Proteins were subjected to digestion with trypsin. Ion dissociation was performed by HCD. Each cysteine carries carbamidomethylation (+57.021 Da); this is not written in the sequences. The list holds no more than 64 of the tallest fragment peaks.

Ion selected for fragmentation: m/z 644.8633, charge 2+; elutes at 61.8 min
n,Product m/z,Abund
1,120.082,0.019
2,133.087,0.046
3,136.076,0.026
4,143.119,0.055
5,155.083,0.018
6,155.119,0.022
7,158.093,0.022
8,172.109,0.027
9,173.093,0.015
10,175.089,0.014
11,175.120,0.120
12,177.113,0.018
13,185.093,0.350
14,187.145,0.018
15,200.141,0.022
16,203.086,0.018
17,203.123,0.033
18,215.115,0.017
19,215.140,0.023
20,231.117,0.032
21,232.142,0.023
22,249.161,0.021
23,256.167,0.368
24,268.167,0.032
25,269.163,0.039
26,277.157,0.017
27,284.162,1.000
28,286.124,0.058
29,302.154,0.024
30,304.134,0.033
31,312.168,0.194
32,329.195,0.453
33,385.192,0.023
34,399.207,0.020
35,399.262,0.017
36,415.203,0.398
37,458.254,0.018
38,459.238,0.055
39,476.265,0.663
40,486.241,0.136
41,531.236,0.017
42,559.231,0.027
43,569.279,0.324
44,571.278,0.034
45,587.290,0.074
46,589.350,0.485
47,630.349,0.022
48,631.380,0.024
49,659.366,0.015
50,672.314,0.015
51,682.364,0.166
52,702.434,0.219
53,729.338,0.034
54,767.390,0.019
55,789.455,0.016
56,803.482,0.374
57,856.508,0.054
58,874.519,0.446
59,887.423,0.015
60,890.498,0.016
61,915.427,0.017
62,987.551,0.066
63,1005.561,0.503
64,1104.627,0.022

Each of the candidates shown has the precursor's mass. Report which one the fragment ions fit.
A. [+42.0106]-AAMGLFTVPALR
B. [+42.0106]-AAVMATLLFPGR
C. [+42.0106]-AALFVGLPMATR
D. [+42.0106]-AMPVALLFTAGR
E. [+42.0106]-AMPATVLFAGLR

(B)
In terms of matched b and y ions, the counts are 5 for A, 15 for B, 3 for C, 2 for D and 1 for E.

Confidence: confident
Assigned peaks: imm(F) 120.08, int PG 155.08, y1-NH3 158.09, int AT 173.09, int MA-CO 175.09, y1 175.12, b2 185.09, int TL-CO 187.15, int MA 203.09, int VM-CO 203.12, y2-NH3 215.12, int TL 215.14, int VM 231.12, y2 232.14, a3 256.17, b3 284.16, int MAT-H2O 286.12, int AVM 302.15, int MAT 304.13, y3-NH3 312.17, y3 329.20, int ATLL 399.26, b4 415.20, y4-H2O 458.25, y4-NH3 459.24, y4 476.27, b5 486.24, b6-H2O 569.28, b6 587.29, y5 589.35, b7-H2O 682.36, y6 702.43, y7 803.48, y8-H2O 856.51, y8 874.52, y9-H2O 987.55, y9 1005.56, y10 1104.63